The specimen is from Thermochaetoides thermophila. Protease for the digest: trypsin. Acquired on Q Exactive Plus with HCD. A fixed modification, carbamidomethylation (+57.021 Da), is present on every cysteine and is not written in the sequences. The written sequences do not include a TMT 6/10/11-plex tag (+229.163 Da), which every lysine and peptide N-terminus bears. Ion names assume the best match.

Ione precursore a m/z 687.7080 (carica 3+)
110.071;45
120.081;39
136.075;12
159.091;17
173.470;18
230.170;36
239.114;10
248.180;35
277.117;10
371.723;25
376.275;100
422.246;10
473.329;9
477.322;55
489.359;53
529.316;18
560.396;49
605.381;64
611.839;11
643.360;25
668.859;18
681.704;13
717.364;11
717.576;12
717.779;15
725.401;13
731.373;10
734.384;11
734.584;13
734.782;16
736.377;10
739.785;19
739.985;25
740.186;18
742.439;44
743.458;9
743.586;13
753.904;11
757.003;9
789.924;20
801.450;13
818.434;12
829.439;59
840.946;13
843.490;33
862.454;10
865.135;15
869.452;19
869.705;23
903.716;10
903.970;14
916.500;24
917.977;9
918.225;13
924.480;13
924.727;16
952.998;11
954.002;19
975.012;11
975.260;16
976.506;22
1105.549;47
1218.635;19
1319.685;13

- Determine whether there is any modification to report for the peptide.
  The answer is no.

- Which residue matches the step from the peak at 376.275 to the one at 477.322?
  Subtraction gives 101.047, which matches the residue mass of threonine (T) (101.048).

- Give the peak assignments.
  110.07	imm H
120.08	imm F
159.09	imm W
230.17	whole tag
239.11	int TH
277.12	int FE
371.72	y4++
376.28	y1+
422.25	y5++
477.32	y2+
529.32	b3+
605.38	y3+
643.36	b5+
681.70	prec-H2O+++
742.44	y4+
801.45	a6+
829.44	b6+
843.49	y5+
976.51	b7+
1105.55	b8+
1218.64	b9+
1319.69	b10+

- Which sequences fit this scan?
  ALDGGWFEITHQTK
Match confidence: near certain
Alternative assignments: none

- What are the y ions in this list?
  y1, y2, y3, y4 and y5.

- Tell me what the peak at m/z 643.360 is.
  mz=643.360; ion=b5+; description=the first 5 residues (ALDGG), charge 1+